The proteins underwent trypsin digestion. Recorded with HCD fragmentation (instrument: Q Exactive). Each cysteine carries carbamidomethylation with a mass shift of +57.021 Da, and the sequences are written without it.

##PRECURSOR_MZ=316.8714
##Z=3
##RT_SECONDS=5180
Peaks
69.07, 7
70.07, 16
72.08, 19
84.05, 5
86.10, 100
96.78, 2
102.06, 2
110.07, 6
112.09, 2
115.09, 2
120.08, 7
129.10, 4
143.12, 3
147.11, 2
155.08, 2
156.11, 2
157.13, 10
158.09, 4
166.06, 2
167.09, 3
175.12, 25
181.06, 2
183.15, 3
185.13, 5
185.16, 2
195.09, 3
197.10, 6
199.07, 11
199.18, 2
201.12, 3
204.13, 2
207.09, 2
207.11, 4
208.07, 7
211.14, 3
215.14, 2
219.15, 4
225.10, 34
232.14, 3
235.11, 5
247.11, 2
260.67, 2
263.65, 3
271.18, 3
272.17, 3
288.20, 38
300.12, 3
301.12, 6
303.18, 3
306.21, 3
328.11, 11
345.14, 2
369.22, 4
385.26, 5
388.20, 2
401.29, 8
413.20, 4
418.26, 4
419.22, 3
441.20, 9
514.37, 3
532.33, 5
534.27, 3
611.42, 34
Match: LSHPLLLR (confidence 99%)
Mods: none
Precursor mass error: +0.8 ppm
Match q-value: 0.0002
Residues whose order the peaks leave open: none
Fragment annotation:
70.07: Imm-P
86.10: Imm-L/I
110.07: Imm-H
112.09: Imm-R-NH3
158.09: y1-NH3
175.12: y1
183.15: int(PL-CO)
197.10: int(SH-CO)
201.12: b2
207.09: int(SH-H2O)
211.14: int(PL)
225.10: int(SH)
271.18: y2-NH3
288.20: y2
306.21: y5 2+
401.29: y3
418.26: y7 2+
514.37: y4
611.42: y5